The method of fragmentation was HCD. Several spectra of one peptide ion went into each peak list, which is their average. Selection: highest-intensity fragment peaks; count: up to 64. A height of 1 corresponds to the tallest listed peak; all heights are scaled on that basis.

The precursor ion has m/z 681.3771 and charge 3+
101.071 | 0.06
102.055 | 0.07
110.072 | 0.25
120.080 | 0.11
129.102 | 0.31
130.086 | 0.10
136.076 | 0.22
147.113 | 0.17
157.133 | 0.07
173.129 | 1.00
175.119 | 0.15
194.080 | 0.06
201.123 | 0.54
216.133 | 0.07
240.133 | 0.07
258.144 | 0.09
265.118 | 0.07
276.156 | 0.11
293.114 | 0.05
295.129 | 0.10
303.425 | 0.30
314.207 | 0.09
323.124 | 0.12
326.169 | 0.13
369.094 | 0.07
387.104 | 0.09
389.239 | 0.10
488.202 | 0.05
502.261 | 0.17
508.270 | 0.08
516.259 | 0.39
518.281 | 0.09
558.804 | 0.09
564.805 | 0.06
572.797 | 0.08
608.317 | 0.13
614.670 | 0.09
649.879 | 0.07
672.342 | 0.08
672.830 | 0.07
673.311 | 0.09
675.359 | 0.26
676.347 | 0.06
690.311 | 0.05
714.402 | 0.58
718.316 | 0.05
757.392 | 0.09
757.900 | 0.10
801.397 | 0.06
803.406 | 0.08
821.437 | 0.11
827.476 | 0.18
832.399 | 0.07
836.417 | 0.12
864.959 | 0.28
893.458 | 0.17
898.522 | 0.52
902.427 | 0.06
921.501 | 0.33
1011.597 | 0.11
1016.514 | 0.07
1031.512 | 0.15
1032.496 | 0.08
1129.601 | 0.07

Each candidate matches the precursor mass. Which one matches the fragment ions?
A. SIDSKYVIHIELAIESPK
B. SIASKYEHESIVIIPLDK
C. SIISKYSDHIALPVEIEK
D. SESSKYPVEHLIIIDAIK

C, i.e. SIISKYSDHIALPVEIEK.

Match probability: 99%
Assignments:
102.055	imm E
110.072	imm H
129.102	y1-H2O
130.086	y1-NH3
136.076	imm Y
147.113	y1
173.129	a2
201.123	b2
216.133	int. SK
258.144	y2-H2O
276.156	y2
314.207	b3
326.169	int. PVE
389.239	y3
516.259	b9++
518.281	y4
572.797	b10++
608.317	b11++
614.670	y16+++
714.402	y6
757.392	y13++
757.900	y13++ isotope
821.437	y14++
827.476	y7
864.959	y15++
898.522	y8
921.501	y16++
1011.597	y9
1031.512	b9